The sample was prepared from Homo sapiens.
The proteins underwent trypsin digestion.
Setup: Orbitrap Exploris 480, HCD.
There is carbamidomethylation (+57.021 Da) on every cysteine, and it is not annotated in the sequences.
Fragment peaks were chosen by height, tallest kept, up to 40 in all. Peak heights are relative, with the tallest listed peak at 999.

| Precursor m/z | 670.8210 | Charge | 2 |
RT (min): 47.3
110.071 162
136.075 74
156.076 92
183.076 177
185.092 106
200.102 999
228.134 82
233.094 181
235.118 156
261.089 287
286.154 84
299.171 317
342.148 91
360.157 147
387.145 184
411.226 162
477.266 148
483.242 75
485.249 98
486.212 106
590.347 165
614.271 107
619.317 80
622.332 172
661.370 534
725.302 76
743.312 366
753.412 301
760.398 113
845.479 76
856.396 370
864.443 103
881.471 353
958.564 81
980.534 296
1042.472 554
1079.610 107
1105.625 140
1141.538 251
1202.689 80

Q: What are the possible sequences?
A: AQVWLEQVCAH - 99%

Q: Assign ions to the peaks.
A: 110.071 -> imm. H, 156.076 -> y1, 183.076 -> b2-NH3, 200.102 -> b2, 228.134 -> internal-QV, 286.154 -> internal-VW, 299.171 -> b3, 387.145 -> y3, 485.249 -> b4, 486.212 -> y4, 614.271 -> y5, 725.302 -> y6-H2O, 743.312 -> y6, 856.396 -> y7, 1042.472 -> y8, 1141.538 -> y9

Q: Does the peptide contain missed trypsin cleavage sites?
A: None present.

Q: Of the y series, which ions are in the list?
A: y1, y3, y4, y5, y6, y7, y8 and y9.

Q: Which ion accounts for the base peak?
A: m/z 200.102 is identified as b2, representing the first 2 residues (AQ), charge 1+.